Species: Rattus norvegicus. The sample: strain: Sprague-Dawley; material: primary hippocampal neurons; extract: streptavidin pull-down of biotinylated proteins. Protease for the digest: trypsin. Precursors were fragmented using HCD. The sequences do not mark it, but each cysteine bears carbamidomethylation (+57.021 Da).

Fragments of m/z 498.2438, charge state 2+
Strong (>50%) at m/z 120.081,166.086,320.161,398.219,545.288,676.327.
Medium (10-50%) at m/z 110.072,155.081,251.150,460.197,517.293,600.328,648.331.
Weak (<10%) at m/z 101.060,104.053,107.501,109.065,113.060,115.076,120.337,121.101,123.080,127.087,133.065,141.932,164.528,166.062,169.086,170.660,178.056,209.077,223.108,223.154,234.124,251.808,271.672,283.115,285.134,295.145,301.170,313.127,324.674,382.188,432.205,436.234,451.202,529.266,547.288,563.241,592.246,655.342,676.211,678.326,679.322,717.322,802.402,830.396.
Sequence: LHFFMPGF
Match probability: 99%
Mods: none | Theoretical neutral mass: 994.4735 Da | Matched intensity: 83% | Cleavages seen: 6 of 7 | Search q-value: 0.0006 | Stretches of unproven order: L1-H2
Ion assignments: y3 = 320.161; immonium F = 120.081; b5 = 676.327; y1 = 166.086; b3 = 398.219; b4 = 545.288; b2 = 251.150; int PG = 155.081; immonium H = 110.072; a5 = 648.331; a4 = 517.293; int HFFM = 563.241; y2 = 223.108; immonium M = 104.053; b7 = 830.396; int PG-28 = 127.087; int HFF = 432.205; int FF = 295.145; y4 = 451.202; int HF = 285.134; a2 = 223.154; a7 = 802.402